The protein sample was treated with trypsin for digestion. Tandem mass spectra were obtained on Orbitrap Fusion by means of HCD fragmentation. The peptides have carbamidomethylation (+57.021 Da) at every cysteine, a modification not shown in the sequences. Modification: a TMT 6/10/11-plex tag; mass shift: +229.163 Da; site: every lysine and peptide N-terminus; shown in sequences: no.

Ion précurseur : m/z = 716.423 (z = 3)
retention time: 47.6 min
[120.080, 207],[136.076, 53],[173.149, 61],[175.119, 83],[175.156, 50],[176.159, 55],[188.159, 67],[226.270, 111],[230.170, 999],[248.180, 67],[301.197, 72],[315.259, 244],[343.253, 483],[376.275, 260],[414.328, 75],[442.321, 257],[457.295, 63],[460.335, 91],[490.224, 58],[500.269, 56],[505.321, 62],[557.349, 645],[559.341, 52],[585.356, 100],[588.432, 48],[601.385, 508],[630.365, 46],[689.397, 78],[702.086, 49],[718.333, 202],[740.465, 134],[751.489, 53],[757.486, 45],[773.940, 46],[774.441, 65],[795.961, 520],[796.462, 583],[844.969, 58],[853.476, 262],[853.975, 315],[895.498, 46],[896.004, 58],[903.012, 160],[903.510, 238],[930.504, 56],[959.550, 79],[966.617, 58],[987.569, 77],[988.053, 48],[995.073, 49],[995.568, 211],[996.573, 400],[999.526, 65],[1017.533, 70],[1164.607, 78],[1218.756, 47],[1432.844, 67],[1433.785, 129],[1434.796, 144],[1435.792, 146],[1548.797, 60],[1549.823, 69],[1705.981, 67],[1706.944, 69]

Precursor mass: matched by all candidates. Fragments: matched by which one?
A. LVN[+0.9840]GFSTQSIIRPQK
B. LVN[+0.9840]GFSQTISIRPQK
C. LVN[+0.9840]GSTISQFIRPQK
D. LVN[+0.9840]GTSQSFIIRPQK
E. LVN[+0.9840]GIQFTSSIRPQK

D

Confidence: 0.99
Peaks accounted for:
- tag ion, 230.17
- b_3, 557.35
- y_12 2+ isotope, 796.46
- y_12 2+, 795.96
- y_3, 601.39
- b_1, 343.25
- y_13 2+ isotope, 853.98
- y_13 2+, 853.48
- y_1, 376.28
- b_2, 442.32
- a_1, 315.26
- y_14 2+ isotope, 903.51
- F immonium, 120.08
- y_14 2+, 903.01
- y_4-NH3, 740.47
- b_9, 1164.61
- a_2, 414.33
- y_3 2+, 301.20
- b_8, 1017.53
- y_10, 1432.84
- b_8-H2O, 999.53
- b_12 2+ isotope, 774.44
- b_7, 930.50
- b_12 2+, 773.94
- y_4, 757.49